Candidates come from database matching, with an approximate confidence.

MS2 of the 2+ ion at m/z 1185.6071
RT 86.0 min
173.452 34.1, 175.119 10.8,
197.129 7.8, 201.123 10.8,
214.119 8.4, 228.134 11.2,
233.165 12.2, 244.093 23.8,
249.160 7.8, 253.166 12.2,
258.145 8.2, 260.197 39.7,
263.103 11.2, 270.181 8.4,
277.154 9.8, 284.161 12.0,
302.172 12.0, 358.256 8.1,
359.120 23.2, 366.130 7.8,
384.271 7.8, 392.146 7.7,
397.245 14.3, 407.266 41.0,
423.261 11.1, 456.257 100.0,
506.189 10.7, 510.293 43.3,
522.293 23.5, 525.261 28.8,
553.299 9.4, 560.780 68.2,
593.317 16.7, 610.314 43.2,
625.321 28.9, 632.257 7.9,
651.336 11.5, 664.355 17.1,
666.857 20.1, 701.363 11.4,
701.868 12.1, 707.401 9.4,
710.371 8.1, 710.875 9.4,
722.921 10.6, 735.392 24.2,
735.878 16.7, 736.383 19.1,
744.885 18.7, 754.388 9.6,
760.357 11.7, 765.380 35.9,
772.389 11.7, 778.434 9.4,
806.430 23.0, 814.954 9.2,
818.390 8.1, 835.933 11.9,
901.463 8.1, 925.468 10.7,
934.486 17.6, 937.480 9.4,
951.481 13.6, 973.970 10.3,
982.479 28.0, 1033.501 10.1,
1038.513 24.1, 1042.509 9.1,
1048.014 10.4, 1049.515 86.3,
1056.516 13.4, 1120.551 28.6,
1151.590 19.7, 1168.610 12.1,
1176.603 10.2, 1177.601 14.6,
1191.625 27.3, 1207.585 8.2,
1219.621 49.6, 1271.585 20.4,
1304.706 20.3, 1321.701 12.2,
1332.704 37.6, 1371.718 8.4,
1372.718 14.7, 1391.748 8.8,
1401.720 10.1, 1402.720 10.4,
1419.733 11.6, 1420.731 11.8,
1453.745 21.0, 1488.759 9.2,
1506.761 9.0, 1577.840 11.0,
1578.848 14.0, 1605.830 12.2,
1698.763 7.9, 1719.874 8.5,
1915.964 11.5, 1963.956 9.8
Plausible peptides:
- LRADHAAAQDAVLSSVNEDFLK | 99%
Intensity explained: 66%
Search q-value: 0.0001
Protein match: Ethanolamine ammonia-lyase small subunit (eutC, Q8RH35)
Location: 96-117
Protein's organism: Fusobacterium nucleatum
Neutral mass: 2369.200 Da
Explained peaks: 456.257 = b4+; 1049.515 = b10+; 560.780 = b11++; 1219.621 = b12+; 610.314 = b12++; 407.266 = y3+; 260.197 = y2+; 1332.704 = b13+; 765.380 = y6+; 1120.551 = b11+; 982.479 = b19++; 1191.625 = a12+; 735.392 = b7+; 1038.513 = y9+; 244.093 = int. QD; 522.293 = y4+; 359.120 = int. NED; 806.430 = b8+; 1304.706 = a13+; 666.857 = b13++; 1151.590 = y10+; 744.885 = b15-H2O++; 934.486 = b9+; 664.355 = b6+; 593.317 = b5+; 1578.848 = a16+ M+1; 951.481 = y8+; 1321.701 = y12+; 1605.830 = b16+; 253.166 = b2-NH3+; 701.868 = b14-H2O++ M+1; 1420.731 = b14+ M+1; 1419.733 = b14+; 651.336 = y5+; 701.363 = b14-H2O++; 263.103 = int. DF; 1577.840 = a16+; 201.123 = int. LS; 506.189 = int. NEDF; 1402.720 = b14-NH3+; 973.970 = b19-NH3++; 1176.603 = precursor-H2O++; 1401.720 = b14-H2O+; 1963.956 = b19+; 707.401 = a7+; 778.434 = a8+; 710.875 = b14++ M+1; 1488.759 = b15-H2O+; 1042.509 = y20-NH3++; 1506.761 = b15+; 1391.748 = a14+; 1719.874 = b17+; 214.119 = int. VN; 710.371 = b14++; 392.146 = int. EDF

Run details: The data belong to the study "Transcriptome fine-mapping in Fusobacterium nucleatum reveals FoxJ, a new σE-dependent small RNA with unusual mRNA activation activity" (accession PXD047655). Sample species: Fusobacterium nucleatum subsp. nucleatum ATCC 23726. Sample details: strain: ATCC 23726; material: cells; genome: NZ_CP028109.1. The digestion used trypsin. Recorded with HCD fragmentation (instrument: Orbitrap Fusion).